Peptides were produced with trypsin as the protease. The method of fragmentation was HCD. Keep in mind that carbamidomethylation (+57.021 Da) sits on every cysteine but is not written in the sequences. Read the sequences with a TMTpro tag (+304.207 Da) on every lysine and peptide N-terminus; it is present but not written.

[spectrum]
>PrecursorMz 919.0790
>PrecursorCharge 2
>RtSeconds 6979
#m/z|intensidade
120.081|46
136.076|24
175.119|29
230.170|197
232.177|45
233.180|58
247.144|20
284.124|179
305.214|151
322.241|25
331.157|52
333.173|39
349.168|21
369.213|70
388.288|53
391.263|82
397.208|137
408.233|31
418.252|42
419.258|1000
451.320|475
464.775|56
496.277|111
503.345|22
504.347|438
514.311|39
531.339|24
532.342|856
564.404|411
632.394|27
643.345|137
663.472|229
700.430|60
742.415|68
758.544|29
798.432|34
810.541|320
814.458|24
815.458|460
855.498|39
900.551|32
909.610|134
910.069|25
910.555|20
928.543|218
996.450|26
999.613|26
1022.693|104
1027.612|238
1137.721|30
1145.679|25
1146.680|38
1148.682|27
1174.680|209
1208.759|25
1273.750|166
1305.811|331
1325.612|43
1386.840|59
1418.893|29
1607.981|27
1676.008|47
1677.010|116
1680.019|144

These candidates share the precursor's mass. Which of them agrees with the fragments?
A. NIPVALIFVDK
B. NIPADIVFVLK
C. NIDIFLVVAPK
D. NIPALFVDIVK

Option B: NIPADIVFVLK. The number of matched b and y ions is 7 for A, 19 for B, 6 for C and 11 for D.

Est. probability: 0.99
What each peak is:
451.320,y1
564.404,y2
663.472,y3
810.541,y4
909.610,y5
1022.693,y6
1137.721,y7
1208.759,y8
1305.811,y9
1418.893,y10
419.258,b1
532.342,b2
700.430,b4
815.458,b5
928.543,b6
1027.612,b7
1174.680,b8
1273.750,b9
1386.840,b10
798.432,b5-NH3
391.263,a1
504.347,a2
900.551,a6
999.613,a7
1146.680,a8
910.069,p-H2O(2+)
910.555,p-NH3(2+)
247.144,int. VF
284.124,int. PAD
397.208,int. IPAD
496.277,int. PADIV
643.345,int. PADIVF
120.081,imm. F
305.214,tag ion